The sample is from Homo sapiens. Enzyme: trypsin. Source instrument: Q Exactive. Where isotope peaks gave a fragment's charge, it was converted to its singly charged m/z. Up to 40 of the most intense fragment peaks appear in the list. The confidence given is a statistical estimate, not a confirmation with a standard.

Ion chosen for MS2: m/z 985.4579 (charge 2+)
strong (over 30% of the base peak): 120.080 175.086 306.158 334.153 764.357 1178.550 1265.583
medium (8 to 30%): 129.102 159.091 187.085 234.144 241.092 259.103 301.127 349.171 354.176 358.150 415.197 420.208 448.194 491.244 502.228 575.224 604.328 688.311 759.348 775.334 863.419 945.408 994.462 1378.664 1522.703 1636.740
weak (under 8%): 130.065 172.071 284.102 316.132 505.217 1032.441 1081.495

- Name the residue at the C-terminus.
  The residue is lysine (K).

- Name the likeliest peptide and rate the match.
    FWNGSLSPSMVC[Carbamidomethyl]LAADSK (confidence 0.99)

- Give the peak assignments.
  imm(F) = 120.080; y1-H2O = 129.102; imm(W) = 159.091; int(NG) = 172.071; y2 = 234.144; int(NGS-H2O) = 241.092; int(NGS) = 259.103; int(WN) = 301.127; a2 = 306.158; int(PSM) = 316.132; b2 = 334.153; y3 = 349.171; int(WNG) = 358.150; int(PSMV) = 415.197; y4 = 420.208; b3 = 448.194; y5 = 491.244; b4 = 505.217; b5-NH3 = 575.224; y6 = 604.328; b6-NH3 = 688.311; y7 = 764.357; b7-NH3 = 775.334; y8 = 863.419; y9 = 994.462; y10 = 1081.495; y11 = 1178.550; y12 = 1265.583; y13 = 1378.664